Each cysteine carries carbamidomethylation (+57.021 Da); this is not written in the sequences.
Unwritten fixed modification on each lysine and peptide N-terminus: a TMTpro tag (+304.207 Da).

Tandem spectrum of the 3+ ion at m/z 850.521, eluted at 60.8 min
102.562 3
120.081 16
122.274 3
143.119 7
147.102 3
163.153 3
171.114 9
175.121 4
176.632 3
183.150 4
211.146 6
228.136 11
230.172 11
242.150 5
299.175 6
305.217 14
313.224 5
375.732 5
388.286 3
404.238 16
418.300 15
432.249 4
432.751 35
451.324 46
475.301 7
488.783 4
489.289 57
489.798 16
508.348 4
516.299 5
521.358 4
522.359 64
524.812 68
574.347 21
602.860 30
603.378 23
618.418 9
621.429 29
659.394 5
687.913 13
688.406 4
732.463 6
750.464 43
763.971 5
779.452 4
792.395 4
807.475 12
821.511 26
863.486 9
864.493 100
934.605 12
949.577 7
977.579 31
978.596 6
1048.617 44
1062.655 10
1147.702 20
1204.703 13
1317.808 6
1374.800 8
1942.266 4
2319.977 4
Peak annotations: 451.324: y1; 522.359: y2; 621.429: y3; 750.464: y4; 375.732: y4^2+; 821.511: y5; 934.605: y6; 1062.655: y8; 418.300: b1; 603.378: b3; 807.475: b5; 864.493: b6; 977.579: b7; 1048.617: b8; 1147.702: b9; 1204.703: b10; 1317.808: b11; 1374.800: b12; 732.463: y4-H2O; 143.119: internal GL-CO; 171.114: internal GL; 228.136: internal GGL; 242.150: internal GLA; 299.175: internal GGLA; 120.081: Imm-F; 305.217: intact tag
Best hit: LANFGGLAVGLGIGALAEVAK (almost certain, 99%)
Modifications: only the fixed ones
Matched intensity: 60%
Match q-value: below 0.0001
Taxon: Mus musculus
Neutral mass: 2548.541 Da
Order not fixed by the main ion series: A2-N3, F4-G5, G14-A15

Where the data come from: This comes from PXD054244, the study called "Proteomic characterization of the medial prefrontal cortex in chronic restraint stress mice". The biological material was derived from Mus musculus. The sample: material: medial prefrontal cortex. Proteins were proteolysed with trypsin. The instrument was Orbitrap Fusion Lumos.